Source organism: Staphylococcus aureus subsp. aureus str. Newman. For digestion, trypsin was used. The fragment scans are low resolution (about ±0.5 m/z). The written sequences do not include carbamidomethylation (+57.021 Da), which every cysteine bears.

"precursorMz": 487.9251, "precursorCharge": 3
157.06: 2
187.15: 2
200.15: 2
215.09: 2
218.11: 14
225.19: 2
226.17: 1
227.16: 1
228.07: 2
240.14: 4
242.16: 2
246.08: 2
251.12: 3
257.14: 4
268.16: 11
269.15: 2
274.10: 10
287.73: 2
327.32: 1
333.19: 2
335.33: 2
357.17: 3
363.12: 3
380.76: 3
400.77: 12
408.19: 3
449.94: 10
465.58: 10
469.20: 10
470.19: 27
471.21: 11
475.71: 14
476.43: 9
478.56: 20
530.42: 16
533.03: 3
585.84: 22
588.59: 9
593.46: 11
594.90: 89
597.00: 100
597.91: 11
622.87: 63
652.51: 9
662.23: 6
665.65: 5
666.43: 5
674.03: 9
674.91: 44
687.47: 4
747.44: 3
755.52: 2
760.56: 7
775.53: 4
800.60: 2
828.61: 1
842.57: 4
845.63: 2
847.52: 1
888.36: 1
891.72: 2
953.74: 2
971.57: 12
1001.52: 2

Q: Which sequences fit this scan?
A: {"LCESGDIIIKDAK": "99%"}

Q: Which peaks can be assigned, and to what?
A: y2 = 218.11; y6 = 687.47; y7 = 800.60; y7++ = 400.77; y10++ = 530.42; y11++ = 594.90; y12++ = 674.91; b2 = 274.10; b6 = 662.23; b8 = 888.36; b9 = 1001.52; b11++ = 622.87; y2-H2O = 200.15; y11-H2O++ = 585.84; a2 = 246.08

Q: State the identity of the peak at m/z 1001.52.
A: Identity of m/z 1001.52: b9 - the first 9 residues (LCESGDIII), charge 1+.